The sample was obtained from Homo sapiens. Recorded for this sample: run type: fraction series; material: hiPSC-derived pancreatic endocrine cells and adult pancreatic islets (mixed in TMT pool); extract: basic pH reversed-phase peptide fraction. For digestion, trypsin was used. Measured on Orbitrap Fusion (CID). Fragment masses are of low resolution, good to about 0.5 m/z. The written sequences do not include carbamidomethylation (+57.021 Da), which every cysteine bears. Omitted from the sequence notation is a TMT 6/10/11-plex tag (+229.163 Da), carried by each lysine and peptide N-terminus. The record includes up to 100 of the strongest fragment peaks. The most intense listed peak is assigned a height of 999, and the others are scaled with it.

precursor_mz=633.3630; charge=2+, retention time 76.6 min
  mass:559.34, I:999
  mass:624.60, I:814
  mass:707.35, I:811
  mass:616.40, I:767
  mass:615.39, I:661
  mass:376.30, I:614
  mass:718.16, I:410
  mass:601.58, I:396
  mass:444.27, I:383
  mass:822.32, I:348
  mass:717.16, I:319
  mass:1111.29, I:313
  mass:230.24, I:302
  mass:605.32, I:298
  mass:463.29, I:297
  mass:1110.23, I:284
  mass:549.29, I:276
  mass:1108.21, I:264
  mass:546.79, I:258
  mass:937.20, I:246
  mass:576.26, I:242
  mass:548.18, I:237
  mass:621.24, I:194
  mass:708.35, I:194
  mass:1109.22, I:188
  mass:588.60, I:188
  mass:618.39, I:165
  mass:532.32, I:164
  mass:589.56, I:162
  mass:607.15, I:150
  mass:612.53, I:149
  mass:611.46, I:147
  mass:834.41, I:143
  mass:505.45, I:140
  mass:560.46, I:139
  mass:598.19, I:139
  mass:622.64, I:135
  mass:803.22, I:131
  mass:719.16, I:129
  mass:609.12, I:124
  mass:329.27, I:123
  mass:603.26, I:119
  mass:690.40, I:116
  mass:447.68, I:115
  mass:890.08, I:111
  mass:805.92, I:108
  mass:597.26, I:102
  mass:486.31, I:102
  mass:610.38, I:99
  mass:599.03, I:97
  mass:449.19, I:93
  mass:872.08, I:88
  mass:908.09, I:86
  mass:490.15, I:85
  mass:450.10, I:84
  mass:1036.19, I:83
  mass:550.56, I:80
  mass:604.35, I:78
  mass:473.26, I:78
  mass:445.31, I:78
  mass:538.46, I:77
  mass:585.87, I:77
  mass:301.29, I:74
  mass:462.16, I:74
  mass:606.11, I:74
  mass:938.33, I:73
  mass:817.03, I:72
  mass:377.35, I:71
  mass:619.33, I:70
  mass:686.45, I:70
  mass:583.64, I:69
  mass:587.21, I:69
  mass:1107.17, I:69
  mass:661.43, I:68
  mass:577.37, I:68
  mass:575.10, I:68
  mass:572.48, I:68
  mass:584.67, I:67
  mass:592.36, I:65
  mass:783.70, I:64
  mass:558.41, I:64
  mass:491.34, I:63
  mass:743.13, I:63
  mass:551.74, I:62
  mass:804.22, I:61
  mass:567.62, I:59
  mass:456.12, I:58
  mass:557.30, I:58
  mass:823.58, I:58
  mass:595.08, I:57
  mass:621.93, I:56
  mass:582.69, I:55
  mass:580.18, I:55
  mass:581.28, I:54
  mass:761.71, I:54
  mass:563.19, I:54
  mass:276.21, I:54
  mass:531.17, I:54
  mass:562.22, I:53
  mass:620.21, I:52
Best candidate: VDDMLSK
Confidence in the match: 0.99
Molecular formula: C49[13C]8H98N10[15N]2O17S | Calculated mass: 1264.7103 Da | Share of listed intensity explained: 33% | Protein match: Polycomb protein SUZ12 (SUZ12, Q15022) | Position in protein: 134-140 | Stretches of unproven order: none
What each peak is: [(301.29, "a1"), (329.27, "b1"), (376.30, "y1"), (377.35, "y1 isotope"), (444.27, "b2"), (463.29, "y2"), (531.17, "a3"), (558.41, "y3-H2O"), (559.34, "b3"), (560.46, "b3 isotope"), (576.26, "y3"), (577.37, "y3 isotope"), (624.60, "parent-H2O^2"), (690.40, "b4 or y4-NH3"), (707.35, "y4"), (708.35, "y4 isotope"), (803.22, "b5"), (804.22, "b5 isotope"), (822.32, "y5")]